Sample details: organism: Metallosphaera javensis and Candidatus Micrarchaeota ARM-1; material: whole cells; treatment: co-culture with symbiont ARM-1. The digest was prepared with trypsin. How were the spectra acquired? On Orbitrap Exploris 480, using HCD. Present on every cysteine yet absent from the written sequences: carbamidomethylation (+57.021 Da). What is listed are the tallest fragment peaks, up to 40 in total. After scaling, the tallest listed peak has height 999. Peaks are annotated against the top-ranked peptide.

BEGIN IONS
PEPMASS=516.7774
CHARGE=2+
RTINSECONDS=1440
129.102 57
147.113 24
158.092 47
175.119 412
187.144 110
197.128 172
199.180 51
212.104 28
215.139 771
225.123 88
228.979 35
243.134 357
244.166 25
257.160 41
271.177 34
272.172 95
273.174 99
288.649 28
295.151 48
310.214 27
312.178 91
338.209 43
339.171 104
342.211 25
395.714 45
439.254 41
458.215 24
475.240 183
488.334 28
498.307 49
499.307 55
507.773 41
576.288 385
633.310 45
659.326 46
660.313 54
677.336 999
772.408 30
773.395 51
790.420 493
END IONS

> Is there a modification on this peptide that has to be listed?
None.

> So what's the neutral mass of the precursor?
1031.540 Da = 2 × (m/z − 1.00728).

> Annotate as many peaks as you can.
y(1)-NH3 = 158.092; y(1) = 175.119; a(2) = 215.139; b(2)-H2O = 225.123; b(2) = 243.134; y(4)^2 = 288.649; y(2)-NH3 = 295.151; y(2) = 312.178; b(3)-H2O = 338.209; y(5)^2 = 339.171; y(6)^2 = 395.714; b(4)-H2O = 439.254; y(3)-NH3 = 458.215; y(3) = 475.240; parent-H2O^2 = 507.773; y(4) = 576.288; y(5)-H2O = 659.326; y(5)-NH3 = 660.313; y(5) = 677.336; y(6)-H2O = 772.408; y(6)-NH3 = 773.395; y(6) = 790.420

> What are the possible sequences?
ELITTYHR
ID confidence: 0.99

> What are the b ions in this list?
b2.

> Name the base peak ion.
m/z 677.336 is assigned as y(5), that is, the last 5 residues (TTYHR), charge 1+.